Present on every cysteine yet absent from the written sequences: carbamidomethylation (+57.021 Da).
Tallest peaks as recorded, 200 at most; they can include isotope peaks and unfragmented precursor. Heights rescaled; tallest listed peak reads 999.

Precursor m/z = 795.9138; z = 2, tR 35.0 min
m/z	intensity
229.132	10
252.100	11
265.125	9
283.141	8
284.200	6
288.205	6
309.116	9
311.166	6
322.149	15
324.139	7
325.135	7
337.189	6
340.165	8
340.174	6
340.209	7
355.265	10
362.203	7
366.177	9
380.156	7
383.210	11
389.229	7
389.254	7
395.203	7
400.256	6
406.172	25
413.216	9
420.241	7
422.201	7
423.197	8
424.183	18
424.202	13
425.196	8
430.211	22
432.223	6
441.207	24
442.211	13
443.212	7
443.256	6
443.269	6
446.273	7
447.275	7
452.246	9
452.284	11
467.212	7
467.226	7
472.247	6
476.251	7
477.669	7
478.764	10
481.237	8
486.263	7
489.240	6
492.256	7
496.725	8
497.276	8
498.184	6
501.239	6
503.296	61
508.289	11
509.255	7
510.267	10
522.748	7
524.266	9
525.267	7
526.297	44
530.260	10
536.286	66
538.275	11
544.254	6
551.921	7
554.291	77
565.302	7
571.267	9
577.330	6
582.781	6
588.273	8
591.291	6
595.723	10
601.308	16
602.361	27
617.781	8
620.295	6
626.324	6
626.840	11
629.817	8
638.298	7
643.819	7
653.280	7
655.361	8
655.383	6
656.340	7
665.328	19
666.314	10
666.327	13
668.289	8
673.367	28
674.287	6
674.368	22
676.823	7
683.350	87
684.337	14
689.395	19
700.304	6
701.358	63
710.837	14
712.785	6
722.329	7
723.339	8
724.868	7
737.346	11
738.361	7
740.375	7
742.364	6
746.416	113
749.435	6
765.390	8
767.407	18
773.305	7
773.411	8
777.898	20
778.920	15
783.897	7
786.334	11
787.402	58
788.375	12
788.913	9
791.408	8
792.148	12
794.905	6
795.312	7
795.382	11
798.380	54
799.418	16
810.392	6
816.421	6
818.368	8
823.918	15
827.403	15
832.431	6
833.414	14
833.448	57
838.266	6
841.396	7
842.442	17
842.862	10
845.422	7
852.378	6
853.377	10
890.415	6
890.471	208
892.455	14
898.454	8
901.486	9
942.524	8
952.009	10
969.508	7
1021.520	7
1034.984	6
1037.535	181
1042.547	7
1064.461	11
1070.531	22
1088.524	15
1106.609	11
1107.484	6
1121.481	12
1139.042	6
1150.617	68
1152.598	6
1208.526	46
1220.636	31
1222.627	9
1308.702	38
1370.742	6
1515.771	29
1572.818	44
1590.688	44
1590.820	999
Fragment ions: y2 +IR (288.205) | y3 +T (389.254) | y4 +G (446.273) | y5 +G (503.296) | y6 +V (602.361) | y7 +S (689.395) | y8 +G (746.416) | y9 +S (833.448) | y10 +G (890.471) | y11 +F (1037.535) | y12 +L (1150.617) | y14 +GT (1308.702) | y16^2+ +PQ (767.407) | b3 +GPQ (283.141) | b4 +G (340.165) | b5 +T (441.207) | b6 +L (554.291) | b7 +F (701.358) | b9 +GS (845.422) | b12 +GSV (1088.524) | y5-NH3 (486.263) | y9-NH3 (816.421) | y11-H2O^2+ (510.267) | y16-H2O (1515.771) | b3-H2O (265.125) | b4-H2O (322.149) | b5-H2O (423.197) | b5-NH3 (424.183) | b6-H2O (536.286) | b7-H2O (683.350) | b7-NH3 (684.337) | b8-H2O (740.375) | b9-H2O (827.403) | b12-H2O (1070.531) | a5 (413.216) | a6 (526.297) | a7 (673.367) | parent-NH3^2+ (787.402) | parent (1590.820) | b5 isotope (442.211) | b5 2nd isotope (443.212) | a7 isotope (674.368)
Assignment: GPQGTLFGSGSVGGTIR
Estimated probability: 99%
Modified residues: none
Chemical formula: C68H111N21O23
Mass error: -2.0 ppm
From protein: TonB-dependent receptor (CCNA_03574, A0A0H3CDQ6)
Species: Caulobacter vibrioides
Order taken from the database: P2-Q3, I16-R17

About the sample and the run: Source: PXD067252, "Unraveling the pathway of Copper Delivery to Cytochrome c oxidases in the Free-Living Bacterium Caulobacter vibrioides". Origin (species): Caulobacter vibrioides NA1000. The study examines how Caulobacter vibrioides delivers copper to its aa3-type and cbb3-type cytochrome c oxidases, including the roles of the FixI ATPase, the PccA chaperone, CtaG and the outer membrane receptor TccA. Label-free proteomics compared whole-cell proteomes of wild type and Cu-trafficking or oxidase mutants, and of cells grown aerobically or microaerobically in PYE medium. Sample conditions: strain: NA1000; material: whole cells. Digest: trypsin. Tandem mass spectra were obtained on timsTOF Pro.